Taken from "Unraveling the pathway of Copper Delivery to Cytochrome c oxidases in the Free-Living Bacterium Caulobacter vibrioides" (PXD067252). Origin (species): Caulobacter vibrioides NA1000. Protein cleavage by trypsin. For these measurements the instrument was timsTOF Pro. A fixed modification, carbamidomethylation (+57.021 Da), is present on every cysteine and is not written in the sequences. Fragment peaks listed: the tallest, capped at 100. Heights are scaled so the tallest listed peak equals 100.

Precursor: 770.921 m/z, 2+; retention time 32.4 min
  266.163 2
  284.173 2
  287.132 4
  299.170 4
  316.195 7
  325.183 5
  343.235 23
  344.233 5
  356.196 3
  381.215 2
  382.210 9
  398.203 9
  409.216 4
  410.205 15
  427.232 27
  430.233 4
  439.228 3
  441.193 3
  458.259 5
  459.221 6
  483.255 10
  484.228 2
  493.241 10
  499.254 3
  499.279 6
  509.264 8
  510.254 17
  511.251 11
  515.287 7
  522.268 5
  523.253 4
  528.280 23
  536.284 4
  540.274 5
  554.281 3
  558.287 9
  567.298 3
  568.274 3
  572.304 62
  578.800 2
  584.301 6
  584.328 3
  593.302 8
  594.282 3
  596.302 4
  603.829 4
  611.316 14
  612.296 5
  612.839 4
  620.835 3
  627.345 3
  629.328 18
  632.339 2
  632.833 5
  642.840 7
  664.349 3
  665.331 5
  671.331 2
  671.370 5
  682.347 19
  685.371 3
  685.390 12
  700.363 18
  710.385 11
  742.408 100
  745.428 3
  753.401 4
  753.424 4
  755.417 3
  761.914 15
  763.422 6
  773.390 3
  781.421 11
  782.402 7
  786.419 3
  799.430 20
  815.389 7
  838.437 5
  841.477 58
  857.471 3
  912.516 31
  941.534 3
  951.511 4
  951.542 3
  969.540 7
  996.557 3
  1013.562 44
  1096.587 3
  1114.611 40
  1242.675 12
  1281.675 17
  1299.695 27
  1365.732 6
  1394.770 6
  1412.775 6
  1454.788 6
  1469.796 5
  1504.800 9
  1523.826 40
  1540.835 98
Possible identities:
  AGLGQTTAVGIGGDPVK - 99%
Modifications: none | Theoretical neutral mass: 1539.8257 Da | Matched intensity: 70% | Backbone bonds with an ion: 14 of 16 | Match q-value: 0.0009 | Protein's organism: Caulobacter vibrioides | Observed mass: 1539.827 Da | Termini: one end was not made by the enzyme | Order not fixed by the main ion series: P15-K17
Assigned peaks:
- b4+, 299.17
- y3+, 343.24
- internal-GLGQ, 356.20
- b5-H2O+, 409.22
- b5-NH3+, 410.21
- b5+, 427.23
- y4+, 458.26
- b6-NH3+, 511.25
- y5+, 515.29
- b6+, 528.28
- y6+, 572.30
- b7-H2O+, 611.32
- b7-NH3+, 612.30
- y13-H2O++, 612.84
- b7+, 629.33
- b8-H2O+, 682.35
- y7+, 685.39
- b8+, 700.36
- y8+, 742.41
- p-H2O++, 761.91
- b9-H2O+, 781.42
- b9-NH3+, 782.40
- b9+, 799.43
- b10-H2O+, 838.44
- y9+, 841.48
- y10+, 912.52
- b11+, 969.54
- y11+, 1013.56
- y12-H2O+, 1096.59
- y12+, 1114.61
- y13+, 1242.68
- y14-H2O+, 1281.68
- y14+, 1299.70
- y15-H2O+, 1394.77
- y15+, 1412.78
- y16+, 1469.80
- p+, 1540.84